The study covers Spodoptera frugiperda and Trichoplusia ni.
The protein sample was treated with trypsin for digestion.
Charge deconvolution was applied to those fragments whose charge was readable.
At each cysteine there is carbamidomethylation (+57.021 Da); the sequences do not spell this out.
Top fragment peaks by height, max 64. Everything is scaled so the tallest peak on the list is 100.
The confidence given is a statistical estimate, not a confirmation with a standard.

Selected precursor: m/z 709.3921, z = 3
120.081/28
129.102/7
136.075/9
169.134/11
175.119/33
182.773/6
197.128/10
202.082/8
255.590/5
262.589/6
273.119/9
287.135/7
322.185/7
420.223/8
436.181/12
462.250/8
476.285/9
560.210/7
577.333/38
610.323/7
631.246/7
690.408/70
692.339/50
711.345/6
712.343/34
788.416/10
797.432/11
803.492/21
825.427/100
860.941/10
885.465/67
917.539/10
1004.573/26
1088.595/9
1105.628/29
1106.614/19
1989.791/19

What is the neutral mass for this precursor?
Neutral mass = 3 × (m/z − 1.00728) = 2125.154 Da.

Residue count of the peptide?
A total of 20 residues.

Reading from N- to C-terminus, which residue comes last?
Arginine, written R.

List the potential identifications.
#1 ALHFEGGLPVTSNLLTTISR (confidence 99%)

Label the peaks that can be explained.
120.081 → imm(F)
169.134 → PV-CO internal
175.119 → y1
197.128 → PV internal
202.082 → SN internal
322.185 → b3
476.285 → y4
577.333 → y5
690.408 → y6
712.343 → b7
797.432 → a8
803.492 → y7
825.427 → b8
917.539 → y8
1004.573 → y9
1088.595 → y10-NH3
1105.628 → y10

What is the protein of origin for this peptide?
Dolichyl-diphosphooligosaccharide--protein glycosyltransferase subunit 2 (LOC113496346, A0A7E5VSK8, Trichoplusia ni), residues 189 to 208.